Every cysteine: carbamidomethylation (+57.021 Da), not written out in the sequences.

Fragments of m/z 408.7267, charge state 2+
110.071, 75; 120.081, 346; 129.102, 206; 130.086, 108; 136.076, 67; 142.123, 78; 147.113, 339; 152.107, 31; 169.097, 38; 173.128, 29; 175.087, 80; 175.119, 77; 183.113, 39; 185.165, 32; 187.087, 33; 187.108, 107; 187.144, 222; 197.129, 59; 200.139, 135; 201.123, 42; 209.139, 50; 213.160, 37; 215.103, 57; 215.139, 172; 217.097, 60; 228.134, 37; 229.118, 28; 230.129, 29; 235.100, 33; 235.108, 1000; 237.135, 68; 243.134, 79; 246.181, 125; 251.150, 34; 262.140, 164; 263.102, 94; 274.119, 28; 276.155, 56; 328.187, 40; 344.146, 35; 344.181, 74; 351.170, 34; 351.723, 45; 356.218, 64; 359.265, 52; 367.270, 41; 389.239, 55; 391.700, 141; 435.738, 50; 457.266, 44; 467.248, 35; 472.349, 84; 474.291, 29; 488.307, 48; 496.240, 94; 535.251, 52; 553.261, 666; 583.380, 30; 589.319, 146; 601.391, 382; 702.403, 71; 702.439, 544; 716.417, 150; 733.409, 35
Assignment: NLDDLVK
Estimated confidence: toss-up, 50%
Other candidates: NIDDLVK, toss-up, 50%
Leucine and isoleucine cannot be told apart here.
Observed mass: 815.439 Da
Identified fragments for the leading candidate: 129.10 y1-H2O | 130.09 y1-NH3 | 147.11 y1 | 200.14 a2 | 228.13 b2 | 246.18 y2 | 328.19 int DLV | 344.15 int LDD | 359.27 y3 | 457.27 y4-NH3 | 474.29 y4 | 553.26 b5-H2O | 589.32 y5 | 702.40 y6
Probable co-eluting peptide: LTELLVK, charge 2, m/z 408.27; its peaks: 215.14 b2 | 344.18 b3 | 472.35 y4 | 601.39 y5 | 702.44 y6

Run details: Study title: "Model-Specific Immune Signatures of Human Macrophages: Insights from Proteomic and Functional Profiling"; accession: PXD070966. This one is from Homo sapiens. Proteins were proteolysed with trypsin. Instrument: Orbitrap Exploris 480; fragmentation: HCD.